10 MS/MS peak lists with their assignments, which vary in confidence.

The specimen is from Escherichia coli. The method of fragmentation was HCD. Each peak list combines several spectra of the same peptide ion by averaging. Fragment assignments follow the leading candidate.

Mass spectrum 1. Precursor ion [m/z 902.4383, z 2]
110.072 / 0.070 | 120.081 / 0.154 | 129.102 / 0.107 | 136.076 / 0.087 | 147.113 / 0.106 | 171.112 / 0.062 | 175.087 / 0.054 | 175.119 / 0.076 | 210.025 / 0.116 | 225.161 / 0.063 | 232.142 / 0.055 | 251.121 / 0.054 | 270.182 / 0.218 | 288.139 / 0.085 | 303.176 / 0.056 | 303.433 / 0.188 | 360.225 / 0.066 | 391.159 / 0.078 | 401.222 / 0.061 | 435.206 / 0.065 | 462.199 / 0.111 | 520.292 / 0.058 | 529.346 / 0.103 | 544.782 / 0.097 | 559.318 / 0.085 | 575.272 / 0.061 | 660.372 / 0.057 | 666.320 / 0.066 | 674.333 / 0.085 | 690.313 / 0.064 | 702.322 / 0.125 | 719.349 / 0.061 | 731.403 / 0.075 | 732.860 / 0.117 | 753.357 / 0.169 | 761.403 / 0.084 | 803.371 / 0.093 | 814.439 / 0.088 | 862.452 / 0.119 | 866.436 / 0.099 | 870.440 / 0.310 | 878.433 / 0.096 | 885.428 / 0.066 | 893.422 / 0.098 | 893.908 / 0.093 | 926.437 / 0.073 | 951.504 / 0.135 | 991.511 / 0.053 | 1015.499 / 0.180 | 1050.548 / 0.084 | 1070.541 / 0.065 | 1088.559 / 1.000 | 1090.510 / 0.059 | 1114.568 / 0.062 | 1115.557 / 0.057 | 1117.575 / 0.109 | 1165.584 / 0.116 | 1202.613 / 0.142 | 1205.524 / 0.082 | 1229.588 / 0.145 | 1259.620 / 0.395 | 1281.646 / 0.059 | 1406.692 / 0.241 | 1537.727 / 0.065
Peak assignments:
110.072  immonium H
120.081  immonium F
175.119  y1
232.142  y2
303.176  y3
391.159  b4
462.199  b5
529.346  y5
575.272  b6
690.313  b7
731.403  y7
814.439  y8-CH4SO
870.440  precursor-CH4SO++
878.433  y8
893.422  precursor-H2O++
893.908  precursor-NH3++
926.437  b9
951.504  y9-CH4SO
1015.499  y9
1114.568  y10
1115.557  y10 isotope
1165.584  y11-CH4SO
1229.588  y11
Proposed sequence: AGFDAIDVHM(+15.99)SDLLAGR
How sure: almost certain, 99%
Not ruled out: none close

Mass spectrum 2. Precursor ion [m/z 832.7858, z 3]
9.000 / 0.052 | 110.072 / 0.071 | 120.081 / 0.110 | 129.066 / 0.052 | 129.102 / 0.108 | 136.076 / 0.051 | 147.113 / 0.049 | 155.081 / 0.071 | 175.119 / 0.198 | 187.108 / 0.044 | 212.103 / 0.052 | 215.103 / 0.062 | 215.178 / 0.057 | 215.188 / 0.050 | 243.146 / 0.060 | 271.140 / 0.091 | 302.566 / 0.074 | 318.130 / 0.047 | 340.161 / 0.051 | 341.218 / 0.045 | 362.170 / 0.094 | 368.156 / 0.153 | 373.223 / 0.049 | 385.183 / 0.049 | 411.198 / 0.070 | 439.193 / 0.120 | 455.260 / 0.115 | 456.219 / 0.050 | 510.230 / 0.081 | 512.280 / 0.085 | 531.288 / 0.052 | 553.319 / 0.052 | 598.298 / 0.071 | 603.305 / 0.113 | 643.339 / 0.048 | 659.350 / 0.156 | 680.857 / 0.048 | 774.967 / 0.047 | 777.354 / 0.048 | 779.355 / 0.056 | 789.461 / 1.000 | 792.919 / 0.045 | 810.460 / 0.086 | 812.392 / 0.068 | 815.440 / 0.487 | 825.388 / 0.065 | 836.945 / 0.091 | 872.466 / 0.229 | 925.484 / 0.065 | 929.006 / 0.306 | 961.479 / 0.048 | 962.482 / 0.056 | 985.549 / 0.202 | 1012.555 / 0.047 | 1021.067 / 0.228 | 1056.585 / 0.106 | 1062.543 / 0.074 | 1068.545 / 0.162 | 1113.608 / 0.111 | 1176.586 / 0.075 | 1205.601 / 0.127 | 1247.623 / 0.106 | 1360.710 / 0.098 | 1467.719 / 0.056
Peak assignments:
110.072  immonium H
129.066  b2
175.119  y1
243.146  a4
271.140  b4
368.156  b5-NH3
385.183  b5
439.193  b6-NH3
456.219  b6
510.230  b7-NH3
553.319  y4
680.857  y11++
792.919  y13-NH3++
810.460  y6
836.945  y14++
872.466  y15++
925.484  y7
929.006  y16++
985.549  y17++
1012.555  y18-NH3++
1021.067  y18++
1056.585  y19++
1062.543  y8
1113.608  y20++
1176.586  y9
1247.623  y10
1360.710  y11
Proposed sequence: AGAANAALLAAQILANHDKELHQR
How sure: almost certain, 99%
Not ruled out: none close

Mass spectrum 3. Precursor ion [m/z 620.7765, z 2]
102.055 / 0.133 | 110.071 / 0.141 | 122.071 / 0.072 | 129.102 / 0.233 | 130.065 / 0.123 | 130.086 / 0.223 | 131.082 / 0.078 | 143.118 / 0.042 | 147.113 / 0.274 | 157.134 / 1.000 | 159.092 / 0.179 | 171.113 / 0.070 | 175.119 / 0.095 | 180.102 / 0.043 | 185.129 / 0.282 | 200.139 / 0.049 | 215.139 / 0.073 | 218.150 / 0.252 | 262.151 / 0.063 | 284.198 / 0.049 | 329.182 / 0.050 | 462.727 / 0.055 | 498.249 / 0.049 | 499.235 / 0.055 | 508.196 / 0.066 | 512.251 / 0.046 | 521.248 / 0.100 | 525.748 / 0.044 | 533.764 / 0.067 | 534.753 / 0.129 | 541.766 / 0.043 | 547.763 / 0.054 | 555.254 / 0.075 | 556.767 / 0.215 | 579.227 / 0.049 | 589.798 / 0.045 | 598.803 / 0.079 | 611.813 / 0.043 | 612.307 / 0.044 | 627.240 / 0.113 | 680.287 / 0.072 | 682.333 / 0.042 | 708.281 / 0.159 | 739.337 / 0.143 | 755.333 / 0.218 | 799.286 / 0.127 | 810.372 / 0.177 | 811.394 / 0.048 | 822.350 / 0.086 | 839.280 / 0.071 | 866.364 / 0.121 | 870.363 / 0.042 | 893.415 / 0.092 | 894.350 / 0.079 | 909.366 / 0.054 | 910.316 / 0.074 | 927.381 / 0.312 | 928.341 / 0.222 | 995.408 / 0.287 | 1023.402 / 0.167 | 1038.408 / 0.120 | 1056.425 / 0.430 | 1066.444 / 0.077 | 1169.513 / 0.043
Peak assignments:
102.055  immonium E
129.102  y1-H2O
130.086  y1-NH3
147.113  y1
157.134  a2
159.092  immonium W
185.129  b2
200.139  y2-H2O
218.150  y2
329.182  y3-H2O
680.287  a7
708.281  b7
755.333  y6
870.363  y7
909.366  y8-H2O
927.381  y8
995.408  a9
1023.402  b9
1038.408  y9-H2O
1056.425  y9
1169.513  y10
Proposed sequence: ALEGDAEWEAK with a sodium ion in place of a proton (+21.982 Da); the site is not settled
How sure: almost certain, 99%
Not ruled out: none close

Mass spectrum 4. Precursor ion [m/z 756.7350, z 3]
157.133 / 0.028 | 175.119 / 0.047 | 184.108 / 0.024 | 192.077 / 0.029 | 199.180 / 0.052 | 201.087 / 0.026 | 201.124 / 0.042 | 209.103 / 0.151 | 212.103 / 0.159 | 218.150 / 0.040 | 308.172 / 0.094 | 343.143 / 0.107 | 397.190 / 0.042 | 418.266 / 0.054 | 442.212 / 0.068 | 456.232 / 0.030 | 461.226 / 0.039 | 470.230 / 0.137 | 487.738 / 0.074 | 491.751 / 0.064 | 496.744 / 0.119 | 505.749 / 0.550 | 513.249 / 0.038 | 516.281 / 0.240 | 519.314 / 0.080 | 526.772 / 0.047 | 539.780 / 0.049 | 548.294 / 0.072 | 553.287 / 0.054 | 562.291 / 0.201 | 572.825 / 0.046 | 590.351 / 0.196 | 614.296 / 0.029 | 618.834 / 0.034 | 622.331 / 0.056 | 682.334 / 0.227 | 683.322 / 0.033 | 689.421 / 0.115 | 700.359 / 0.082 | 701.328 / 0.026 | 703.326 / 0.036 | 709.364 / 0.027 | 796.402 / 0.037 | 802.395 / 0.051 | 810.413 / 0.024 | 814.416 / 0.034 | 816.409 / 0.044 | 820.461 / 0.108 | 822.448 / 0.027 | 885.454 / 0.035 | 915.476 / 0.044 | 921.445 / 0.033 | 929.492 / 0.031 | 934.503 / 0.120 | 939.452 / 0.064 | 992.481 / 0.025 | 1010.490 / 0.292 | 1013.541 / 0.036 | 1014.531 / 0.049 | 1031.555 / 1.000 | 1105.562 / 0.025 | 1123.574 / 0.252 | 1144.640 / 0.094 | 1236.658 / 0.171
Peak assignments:
201.087  internal EA
201.124  y2-NH3
209.103  b2
218.150  y2
308.172  b3
418.266  y4
461.226  b9-H2O++
470.230  b9++
496.744  b10-H2O++
505.749  b10++
519.314  y5
553.287  b11-H2O++
562.291  b11++
590.351  y6
618.834  b12++
622.331  b6
689.421  y7
709.364  b7
810.413  b8
820.461  y8
921.445  b9-H2O
939.452  b9
992.481  b10-H2O
1010.490  b10
1014.531  y10-H2O
1105.562  b11-H2O
1123.574  b11
1236.658  b12
Proposed sequence: AHVKGESTEALLPN(+0.98)MVATSLAK
How sure: almost certain, 99%
Not ruled out: none close

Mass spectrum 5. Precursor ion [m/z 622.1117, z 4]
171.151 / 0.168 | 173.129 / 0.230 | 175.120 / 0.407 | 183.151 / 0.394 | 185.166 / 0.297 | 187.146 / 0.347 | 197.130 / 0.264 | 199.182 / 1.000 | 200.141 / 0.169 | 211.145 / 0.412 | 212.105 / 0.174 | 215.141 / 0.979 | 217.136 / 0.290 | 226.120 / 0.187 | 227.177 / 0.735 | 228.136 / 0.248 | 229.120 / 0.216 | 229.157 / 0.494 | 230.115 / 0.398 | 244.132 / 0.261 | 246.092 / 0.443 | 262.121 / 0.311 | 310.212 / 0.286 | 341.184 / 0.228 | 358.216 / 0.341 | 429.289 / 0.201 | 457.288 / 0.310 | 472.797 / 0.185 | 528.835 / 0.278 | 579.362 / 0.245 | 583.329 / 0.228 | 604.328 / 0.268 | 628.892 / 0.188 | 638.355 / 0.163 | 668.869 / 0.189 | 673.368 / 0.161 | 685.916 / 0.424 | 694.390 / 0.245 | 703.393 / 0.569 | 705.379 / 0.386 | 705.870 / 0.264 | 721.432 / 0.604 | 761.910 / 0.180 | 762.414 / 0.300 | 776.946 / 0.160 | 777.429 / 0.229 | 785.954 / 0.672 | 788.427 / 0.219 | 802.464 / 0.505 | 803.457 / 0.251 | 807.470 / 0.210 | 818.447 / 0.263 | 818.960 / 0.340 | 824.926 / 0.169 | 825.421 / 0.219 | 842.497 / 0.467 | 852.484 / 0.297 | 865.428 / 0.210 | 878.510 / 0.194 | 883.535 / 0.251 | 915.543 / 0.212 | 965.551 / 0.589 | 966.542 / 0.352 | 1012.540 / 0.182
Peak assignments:
175.120  y1
528.835  y9++
604.328  b6
628.892  y11++
685.916  y12++
703.393  b7
721.432  y13++
776.946  y14-H2O++
785.954  y14++
802.464  b8
803.457  b8 isotope
842.497  y15++
915.543  b9
Proposed sequence: AGLHPQVVIEANSISAVLELIRR
How sure: highly likely, 90%
Not ruled out: none close

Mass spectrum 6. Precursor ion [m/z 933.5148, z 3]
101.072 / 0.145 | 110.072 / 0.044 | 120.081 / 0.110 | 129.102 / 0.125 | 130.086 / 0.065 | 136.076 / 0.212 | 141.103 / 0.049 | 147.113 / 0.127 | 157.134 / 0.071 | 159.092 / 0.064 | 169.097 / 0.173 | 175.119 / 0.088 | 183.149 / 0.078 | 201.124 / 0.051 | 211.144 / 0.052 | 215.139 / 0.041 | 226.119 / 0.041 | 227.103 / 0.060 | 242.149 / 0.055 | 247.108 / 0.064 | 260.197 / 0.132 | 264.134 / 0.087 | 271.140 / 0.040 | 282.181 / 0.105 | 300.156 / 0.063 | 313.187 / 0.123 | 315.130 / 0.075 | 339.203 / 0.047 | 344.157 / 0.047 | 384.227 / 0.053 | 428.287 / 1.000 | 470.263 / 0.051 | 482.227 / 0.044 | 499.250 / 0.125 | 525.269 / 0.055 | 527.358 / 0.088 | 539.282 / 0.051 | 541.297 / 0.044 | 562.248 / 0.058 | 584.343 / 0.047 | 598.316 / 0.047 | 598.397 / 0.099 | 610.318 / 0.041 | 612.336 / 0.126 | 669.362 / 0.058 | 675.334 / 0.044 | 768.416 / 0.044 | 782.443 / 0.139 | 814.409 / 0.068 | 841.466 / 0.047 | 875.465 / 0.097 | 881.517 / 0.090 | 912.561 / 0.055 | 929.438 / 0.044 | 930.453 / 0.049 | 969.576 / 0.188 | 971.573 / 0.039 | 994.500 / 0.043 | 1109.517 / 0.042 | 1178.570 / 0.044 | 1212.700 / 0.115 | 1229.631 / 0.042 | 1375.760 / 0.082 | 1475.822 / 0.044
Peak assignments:
101.072  immonium Q
129.102  y1-H2O
130.086  y1-NH3
136.076  immonium Y
141.103  internal PA-CO
147.113  y1
157.134  a2
169.097  internal PA
201.124  internal SI
242.149  internal LQ
260.197  y2
271.140  internal VGN
282.181  internal PAI
300.156  internal ADI
313.187  b3
315.130  internal QAD
339.203  internal AVPA
384.227  b4
428.287  y4
482.227  b5-NH3
499.250  b5
527.358  y5
584.343  a6
598.397  y6
612.336  b6
782.443  b8
881.517  b9
912.561  y9
969.576  y10
1212.700  y13
1375.760  y14
Proposed sequence: ALQADIVAVQSQ(+0.98)VVYGSVGNSIAVPAIK
How sure: about even, 55%
Not ruled out: ALQADIVAVQ(+0.98)SQVVYGSVGNSIAVPAIK - about even, 45%
The fragments leave the site open.

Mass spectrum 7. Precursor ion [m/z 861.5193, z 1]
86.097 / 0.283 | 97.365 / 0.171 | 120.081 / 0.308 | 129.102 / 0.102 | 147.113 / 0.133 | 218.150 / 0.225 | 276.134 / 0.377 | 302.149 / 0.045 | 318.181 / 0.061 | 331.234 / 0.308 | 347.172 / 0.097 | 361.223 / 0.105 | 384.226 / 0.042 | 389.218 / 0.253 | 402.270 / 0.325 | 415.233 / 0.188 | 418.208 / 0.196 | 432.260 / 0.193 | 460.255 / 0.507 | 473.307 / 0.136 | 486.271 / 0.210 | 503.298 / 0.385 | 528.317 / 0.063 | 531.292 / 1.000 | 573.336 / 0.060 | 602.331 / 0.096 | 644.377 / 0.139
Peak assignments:
86.097  immonium L/I
120.081  immonium F
129.102  y1-H2O
147.113  y1
218.150  y2
276.134  b3
318.181  internal GFL
331.234  y3
361.223  a4
389.218  b4
402.270  y4
432.260  a5
460.255  b5
473.307  y5
503.298  a6
531.292  b6
644.377  b7
Proposed sequence: AGFLAAIAK
How sure: almost certain, 99%
Not ruled out: none close

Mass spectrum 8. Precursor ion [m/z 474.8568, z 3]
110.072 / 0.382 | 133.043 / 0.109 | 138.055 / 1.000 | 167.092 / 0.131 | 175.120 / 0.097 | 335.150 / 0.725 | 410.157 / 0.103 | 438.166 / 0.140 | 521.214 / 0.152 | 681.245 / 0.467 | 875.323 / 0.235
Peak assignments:
110.072  immonium H
133.043  immonium C(cam)
175.120  y1
335.150  y2
438.166  y7++
521.214  y4
681.245  y5
875.323  y7
Proposed sequence: AM(+15.99)SEIGHC(+57.02)ADC(+57.02)R
How sure: highly likely, 90%
Not ruled out: none close

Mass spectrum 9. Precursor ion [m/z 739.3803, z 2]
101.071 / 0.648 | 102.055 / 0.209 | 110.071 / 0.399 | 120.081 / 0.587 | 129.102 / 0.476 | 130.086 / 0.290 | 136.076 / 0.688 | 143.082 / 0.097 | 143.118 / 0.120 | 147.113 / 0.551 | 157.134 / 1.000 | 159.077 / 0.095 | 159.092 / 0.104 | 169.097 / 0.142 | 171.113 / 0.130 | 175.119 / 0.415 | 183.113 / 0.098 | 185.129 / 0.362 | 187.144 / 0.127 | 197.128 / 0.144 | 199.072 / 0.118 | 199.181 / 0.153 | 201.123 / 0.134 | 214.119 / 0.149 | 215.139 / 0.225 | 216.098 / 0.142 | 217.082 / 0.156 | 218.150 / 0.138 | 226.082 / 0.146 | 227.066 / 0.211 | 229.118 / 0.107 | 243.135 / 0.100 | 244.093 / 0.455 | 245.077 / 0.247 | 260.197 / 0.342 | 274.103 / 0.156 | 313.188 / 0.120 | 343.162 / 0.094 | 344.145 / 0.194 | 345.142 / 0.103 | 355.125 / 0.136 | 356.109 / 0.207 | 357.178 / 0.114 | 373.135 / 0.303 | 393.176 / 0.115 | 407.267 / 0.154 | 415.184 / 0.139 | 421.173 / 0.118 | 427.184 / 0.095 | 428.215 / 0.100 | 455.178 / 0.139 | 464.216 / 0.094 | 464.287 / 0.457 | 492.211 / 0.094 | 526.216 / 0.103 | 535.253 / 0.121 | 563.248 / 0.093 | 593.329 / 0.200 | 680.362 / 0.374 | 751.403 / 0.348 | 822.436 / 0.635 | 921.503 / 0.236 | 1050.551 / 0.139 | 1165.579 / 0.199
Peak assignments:
101.071  immonium Q
102.055  immonium E
120.081  immonium F
129.102  y1-H2O
130.086  y1-NH3
143.082  internal AA
143.118  internal VA-CO
147.113  y1
157.134  a2
159.077  internal AS
171.113  internal VA
185.129  b2
199.072  internal SE-H2O
201.123  internal EV-CO
216.098  internal QD-CO
217.082  internal SE
227.066  internal DE-H2O
229.118  internal EV
244.093  internal QD
245.077  internal DE
260.197  y2
274.103  internal SEG
313.188  b3
344.145  internal DEV
345.142  internal ASEG
355.125  internal QDE-H2O
357.178  internal LQD
373.135  internal QDE
407.267  y3
415.184  internal DEVA
421.173  internal SEGF
428.215  b4
464.287  y4
593.329  y5
680.362  y6
751.403  y7
822.436  y8
921.503  y9
1050.551  y10
1165.579  y11
Proposed sequence: ALQDEVAASEGFLK
How sure: almost certain, 99%
Not ruled out: none close

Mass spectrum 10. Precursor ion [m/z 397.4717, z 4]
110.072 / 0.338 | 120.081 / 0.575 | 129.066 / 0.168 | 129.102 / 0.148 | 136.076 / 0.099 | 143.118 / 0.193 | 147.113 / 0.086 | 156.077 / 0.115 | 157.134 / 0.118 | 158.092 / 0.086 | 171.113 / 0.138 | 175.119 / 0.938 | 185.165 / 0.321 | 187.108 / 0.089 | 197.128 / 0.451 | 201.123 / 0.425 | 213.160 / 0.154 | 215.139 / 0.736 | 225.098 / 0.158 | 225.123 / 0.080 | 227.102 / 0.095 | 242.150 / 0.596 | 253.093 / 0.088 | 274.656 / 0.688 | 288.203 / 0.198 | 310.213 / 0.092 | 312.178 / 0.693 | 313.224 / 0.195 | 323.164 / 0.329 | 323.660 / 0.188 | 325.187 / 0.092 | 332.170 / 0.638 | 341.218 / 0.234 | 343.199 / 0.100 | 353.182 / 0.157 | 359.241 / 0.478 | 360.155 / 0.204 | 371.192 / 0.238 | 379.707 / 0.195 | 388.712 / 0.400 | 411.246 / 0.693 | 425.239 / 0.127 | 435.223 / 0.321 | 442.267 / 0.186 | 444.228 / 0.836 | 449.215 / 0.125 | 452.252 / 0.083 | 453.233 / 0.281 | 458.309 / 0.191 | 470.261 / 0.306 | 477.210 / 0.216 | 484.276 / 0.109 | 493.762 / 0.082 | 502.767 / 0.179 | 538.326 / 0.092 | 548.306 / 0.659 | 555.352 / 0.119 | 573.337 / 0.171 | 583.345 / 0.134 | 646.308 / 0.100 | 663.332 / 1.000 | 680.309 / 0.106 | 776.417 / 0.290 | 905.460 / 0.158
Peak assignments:
110.072  immonium H
129.066  b2
143.118  internal GL-CO
158.092  y1-NH3
171.113  internal GL
175.119  y1
185.165  internal LV-CO
213.160  internal LV
225.098  internal N(+0.98)H-CO
242.150  b3
253.093  internal N(+0.98)H
274.656  y4++
312.178  y2
313.224  a4
323.660  y5-NH3++
332.170  y5++
341.218  b4
379.707  y13++++
388.712  y6++
411.246  y3
442.267  a5
444.228  y7-H2O++
452.252  b5-H2O
453.233  y7++
470.261  b5
493.762  y8-H2O++
502.767  y8++
548.306  y4
555.352  a6
583.345  b6
646.308  y5-NH3
663.332  y5
776.417  y6
905.460  y7
Proposed sequence: AGLVELVEIN(+0.98)HVHR
How sure: almost certain, 99%
Not ruled out: none close